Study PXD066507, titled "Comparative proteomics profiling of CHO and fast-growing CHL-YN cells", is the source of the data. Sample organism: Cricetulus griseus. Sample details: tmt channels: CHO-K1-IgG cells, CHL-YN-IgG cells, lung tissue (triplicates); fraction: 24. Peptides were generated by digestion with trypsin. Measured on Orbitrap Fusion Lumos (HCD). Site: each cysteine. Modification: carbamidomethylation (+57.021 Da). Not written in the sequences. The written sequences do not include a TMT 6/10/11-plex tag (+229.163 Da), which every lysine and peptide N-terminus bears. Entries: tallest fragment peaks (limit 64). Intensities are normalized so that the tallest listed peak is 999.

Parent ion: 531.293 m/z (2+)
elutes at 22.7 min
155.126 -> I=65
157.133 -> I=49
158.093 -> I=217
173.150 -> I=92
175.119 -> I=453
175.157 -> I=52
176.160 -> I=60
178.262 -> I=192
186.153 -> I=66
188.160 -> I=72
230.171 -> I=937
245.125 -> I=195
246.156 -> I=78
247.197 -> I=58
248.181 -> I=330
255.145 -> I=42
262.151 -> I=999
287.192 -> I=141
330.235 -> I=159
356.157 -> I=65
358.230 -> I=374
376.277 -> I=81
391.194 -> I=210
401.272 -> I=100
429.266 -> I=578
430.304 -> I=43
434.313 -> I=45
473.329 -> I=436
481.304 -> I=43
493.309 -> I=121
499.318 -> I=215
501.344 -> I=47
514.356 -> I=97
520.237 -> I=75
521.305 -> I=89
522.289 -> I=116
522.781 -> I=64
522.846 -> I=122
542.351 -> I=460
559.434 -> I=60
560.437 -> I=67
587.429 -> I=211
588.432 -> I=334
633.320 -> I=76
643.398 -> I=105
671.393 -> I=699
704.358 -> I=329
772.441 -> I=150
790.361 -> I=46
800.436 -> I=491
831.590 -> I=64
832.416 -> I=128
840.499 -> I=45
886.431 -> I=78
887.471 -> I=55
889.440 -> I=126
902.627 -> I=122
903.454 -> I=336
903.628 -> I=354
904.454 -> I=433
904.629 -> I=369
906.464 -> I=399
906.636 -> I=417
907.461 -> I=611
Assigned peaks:
y(1) 175.119
y(2) 262.151
y(3) 391.194
y(4) 520.237
y(5) 633.320
y(6) 704.358
b(1) 358.230
b(2) 429.266
b(3) 542.351
b(4) 671.393
b(5) 800.436
b(6) 887.471
y(1)-NH3 158.093
y(2)-NH3 245.125
a(1) 330.235
a(2) 401.272
a(3) 514.356
a(4) 643.398
a(5) 772.441
parent-H2O 2+ 522.289
parent-NH3 2+ 522.781
cleaved tag 230.171
Leading candidate: QAIEESR (90%) or QALEESR (5%)
Modified residues: only the fixed ones
Theoretical neutral mass: 1060.5716 Da
Share of listed intensity explained: 50%
Bonds covered: 6 of 6